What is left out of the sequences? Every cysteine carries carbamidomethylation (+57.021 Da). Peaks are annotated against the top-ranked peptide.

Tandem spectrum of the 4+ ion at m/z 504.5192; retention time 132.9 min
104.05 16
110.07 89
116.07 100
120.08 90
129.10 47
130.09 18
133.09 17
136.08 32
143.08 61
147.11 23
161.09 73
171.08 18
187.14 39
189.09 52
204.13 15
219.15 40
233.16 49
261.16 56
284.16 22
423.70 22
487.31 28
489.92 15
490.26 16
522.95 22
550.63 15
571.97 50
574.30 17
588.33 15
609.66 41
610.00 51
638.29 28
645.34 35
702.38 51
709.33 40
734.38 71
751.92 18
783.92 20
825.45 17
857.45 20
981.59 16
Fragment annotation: y1 (147.11); y2 (204.13); y5 (638.29); y6 (709.33); y7^2+ (423.70); y13^2+ (734.38); y13^3+ (489.92); y14^2+ (783.92); y14^3+ (522.95); y15^2+ (857.45); y15^3+ (571.97); y16^3+ (609.66); b2 (189.09); y1-H2O (129.10); y1-NH3 (130.09); y5-CH4SO (574.30); y6-CH4SO (645.34); y13-CH4SO^2+ (702.38); y14-CH4SO^2+ (751.92); y15-CH4SO^2+ (825.45); b2-H2O (171.08); b3-H2O (284.16); a2 (161.09); LF-CO internal (233.16); LF internal (261.16); imm M (104.05); imm H (110.07); imm F (120.08); y13^3+ iso1 (490.26); y16^3+ iso1 (610.00)
Putative peptide: STLFVPRLPASHATWM(ox)GK (99%)
Formula: C92H143N25O24S
Monoisotopic mass: 2014.0459 Da
Precursor error: +0.9 ppm
Backbone bonds with an ion: 9 of 17
Neutral mass: 2014.048 Da

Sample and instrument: Sample origin: Homo sapiens. The sample: method: Q Exactive, LC-MS/MS. Enzymatic digestion was performed using trypsin. Fragmentation type: HCD.